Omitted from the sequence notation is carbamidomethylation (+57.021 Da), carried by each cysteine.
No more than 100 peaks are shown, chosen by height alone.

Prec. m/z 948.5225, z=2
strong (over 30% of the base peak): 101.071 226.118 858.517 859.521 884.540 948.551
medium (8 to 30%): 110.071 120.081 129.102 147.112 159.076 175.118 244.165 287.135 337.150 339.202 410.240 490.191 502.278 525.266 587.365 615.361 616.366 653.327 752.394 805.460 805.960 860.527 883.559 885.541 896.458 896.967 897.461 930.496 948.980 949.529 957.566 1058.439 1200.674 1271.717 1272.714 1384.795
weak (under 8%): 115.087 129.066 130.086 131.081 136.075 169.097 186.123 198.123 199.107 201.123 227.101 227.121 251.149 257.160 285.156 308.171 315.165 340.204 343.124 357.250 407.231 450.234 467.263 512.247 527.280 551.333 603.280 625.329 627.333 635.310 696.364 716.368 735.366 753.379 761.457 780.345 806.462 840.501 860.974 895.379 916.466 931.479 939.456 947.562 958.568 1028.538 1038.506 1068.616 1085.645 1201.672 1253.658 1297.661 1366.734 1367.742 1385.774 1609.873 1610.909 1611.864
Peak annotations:
* 147.11 = y1 +K
* 244.17 = y2 +P
* 357.25 = y3 +L
* 551.33 = y5 +GH
* 761.46 = y7 +PL
* 858.52 = y8 +P
* 1085.65 = y10 +QV
* 1200.67 = y11 +D
* 1271.72 = y12 +A
* 1384.80 = y13 +L
* 805.46 = y15 2+ +PQ
* 159.08 = b2 +SA
* 287.14 = b3 +Q
* 512.25 = b5 +PQ
* 625.33 = b6 +L
* 696.36 = b7 +A
* 939.46 = b9 +DQ
* 1038.51 = b10 +V
* 129.10 = y1-H2O
* 130.09 = y1-NH3
* 1068.62 = y10-NH3
* 860.97 = y16-NH3 2+
* 131.08 = a2
* 308.17 = LGH internal
* 339.20 = PQL internal
* 410.24 = PQLA internal
* 467.26 = QPQL internal
* 502.28 = PPLGH internal
* 525.27 = PQLAD internal
* 615.36 = PPLGHL internal
* 653.33 = PQLADQ internal
* 101.07 = Q immonium
* 110.07 = H immonium
* 340.20 = PQL internal M+1
* 616.37 = PPLGHL internal M+1
* 805.96 = y15 2+ M+1
* 806.46 = y15 2+ M+2
* 859.52 = y8 M+1
* 860.53 = y8 M+2
* 1201.67 = y11 M+1
* 1272.71 = y12 M+1
Top hit: SAQPQLADQVPPLGHLPK
Est. probability: 99%
PTMs: none
Monoisotopic mass: 1895.0265 Da
Intensity explained: 51%
Backbone bonds with an ion: 13 of 17
Protein: DnaJ homolog subfamily C member 13 (DNAJC13, O75165)
Residues: 2036-2053
Organism: Homo sapiens
Residues whose order the peaks leave open: S1-A2, P4-Q5, P12-L13, G14-H15

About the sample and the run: Sample origin: Homo sapiens. Sample details: run type: fraction series; strain: HCCLM3; material: cells; health: hepatocellular carcinoma; method: Q Exactive, data-dependent LC-MS/MS. Fragmentation by HCD.